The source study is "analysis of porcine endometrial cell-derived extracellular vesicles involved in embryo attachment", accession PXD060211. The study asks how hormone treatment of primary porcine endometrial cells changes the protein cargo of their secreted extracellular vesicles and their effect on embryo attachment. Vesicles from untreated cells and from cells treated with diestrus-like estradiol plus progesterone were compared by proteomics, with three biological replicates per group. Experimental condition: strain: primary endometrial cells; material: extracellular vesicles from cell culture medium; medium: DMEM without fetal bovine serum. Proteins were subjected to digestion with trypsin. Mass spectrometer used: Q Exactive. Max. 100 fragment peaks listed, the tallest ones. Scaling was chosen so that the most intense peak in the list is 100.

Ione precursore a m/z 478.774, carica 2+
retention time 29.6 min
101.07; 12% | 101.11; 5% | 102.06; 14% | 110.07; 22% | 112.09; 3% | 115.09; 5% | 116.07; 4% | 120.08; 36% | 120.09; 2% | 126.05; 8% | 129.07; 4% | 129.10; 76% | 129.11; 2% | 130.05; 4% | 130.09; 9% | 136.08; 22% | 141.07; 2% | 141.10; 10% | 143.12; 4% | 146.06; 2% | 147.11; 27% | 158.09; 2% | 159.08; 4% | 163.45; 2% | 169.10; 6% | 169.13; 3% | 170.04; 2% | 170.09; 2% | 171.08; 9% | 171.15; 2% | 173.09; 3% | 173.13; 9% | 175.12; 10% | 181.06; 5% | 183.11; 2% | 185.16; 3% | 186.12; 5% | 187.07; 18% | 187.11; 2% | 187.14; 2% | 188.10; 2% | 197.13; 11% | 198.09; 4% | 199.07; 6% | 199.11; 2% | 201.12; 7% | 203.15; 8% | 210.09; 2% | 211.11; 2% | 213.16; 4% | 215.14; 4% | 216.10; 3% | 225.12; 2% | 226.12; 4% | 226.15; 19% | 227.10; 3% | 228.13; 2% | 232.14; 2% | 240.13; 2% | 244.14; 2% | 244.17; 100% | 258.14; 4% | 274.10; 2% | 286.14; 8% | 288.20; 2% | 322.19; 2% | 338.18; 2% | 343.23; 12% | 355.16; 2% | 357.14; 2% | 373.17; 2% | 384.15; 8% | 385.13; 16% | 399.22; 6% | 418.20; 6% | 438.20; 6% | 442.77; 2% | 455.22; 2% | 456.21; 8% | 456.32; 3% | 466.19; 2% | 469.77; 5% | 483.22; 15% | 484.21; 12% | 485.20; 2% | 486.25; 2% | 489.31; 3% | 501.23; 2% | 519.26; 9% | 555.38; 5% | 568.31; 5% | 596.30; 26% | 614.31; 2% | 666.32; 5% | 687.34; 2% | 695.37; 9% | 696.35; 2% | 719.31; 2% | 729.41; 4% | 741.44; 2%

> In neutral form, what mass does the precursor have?
That works out to 955.533 Da: (m/z − 1.00728) × 2.

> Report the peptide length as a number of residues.
Peptide length = 9 residues.

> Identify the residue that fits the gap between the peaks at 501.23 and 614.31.
gap=113.08; residue=leucine or isoleucine (L/I); residue mass=113.08

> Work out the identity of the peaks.
101.07: a1
101.11: immonium K
102.06: immonium E
129.10: y1-H2O
130.09: y1-NH3
147.11: y1
188.10: a2
198.09: b2-H2O
199.07: b2-NH3
216.10: b2
226.15: y2-H2O
244.17: y2
274.10: int(SGE)
286.14: int(GEV)
343.23: y3
373.17: int(SGEV)
384.15: b4-H2O
385.13: b4-NH3
399.22: int(GEVL)
456.32: y4
469.77: p-H2O 2+
483.22: b5-H2O
484.21: b5-NH3
501.23: b5
555.38: y5
596.30: b6-H2O
614.31: b6
695.37: b7-H2O
696.35: b7-NH3
741.44: y7

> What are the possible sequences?
#1 QSGEVLVPK (confidence 99%)

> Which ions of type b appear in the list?
b2, b5 and b6.

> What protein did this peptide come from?
Uncharacterized protein (C8H4orf19, A0A8D1QDI3), residues 45 to 53; it is shared, with other genes numbering 2.

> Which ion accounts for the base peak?
m/z 244.17: y2, the last 2 residues (PK), charge 1+.

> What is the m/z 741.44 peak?
Assignment for m/z 741.44: y7, i.e. the last 7 residues (GEVLVPK), charge 1+.